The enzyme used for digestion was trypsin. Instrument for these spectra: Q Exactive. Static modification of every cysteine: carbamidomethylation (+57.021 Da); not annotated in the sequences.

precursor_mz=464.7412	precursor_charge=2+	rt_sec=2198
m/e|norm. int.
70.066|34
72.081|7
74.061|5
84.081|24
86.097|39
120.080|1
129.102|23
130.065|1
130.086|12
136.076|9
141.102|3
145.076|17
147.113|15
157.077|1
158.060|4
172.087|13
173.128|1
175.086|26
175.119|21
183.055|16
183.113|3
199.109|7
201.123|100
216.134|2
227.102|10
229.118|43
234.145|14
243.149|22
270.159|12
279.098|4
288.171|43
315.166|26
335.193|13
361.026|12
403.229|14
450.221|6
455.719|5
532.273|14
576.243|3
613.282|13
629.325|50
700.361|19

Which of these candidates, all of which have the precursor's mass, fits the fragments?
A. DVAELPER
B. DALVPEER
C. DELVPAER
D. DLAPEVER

Candidate D, DLAPEVER.

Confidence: very strong
Assignments: 175.119 -> y1 | 403.229 -> y3 | 532.273 -> y4 | 629.325 -> y5 | 315.166 -> y5(2+) | 700.361 -> y6 | 229.118 -> b2 | 201.123 -> a2 | 199.109 -> int(PE-28) | 227.102 -> int(PE) | 70.066 -> imm P | 72.081 -> imm V | 86.097 -> imm L/I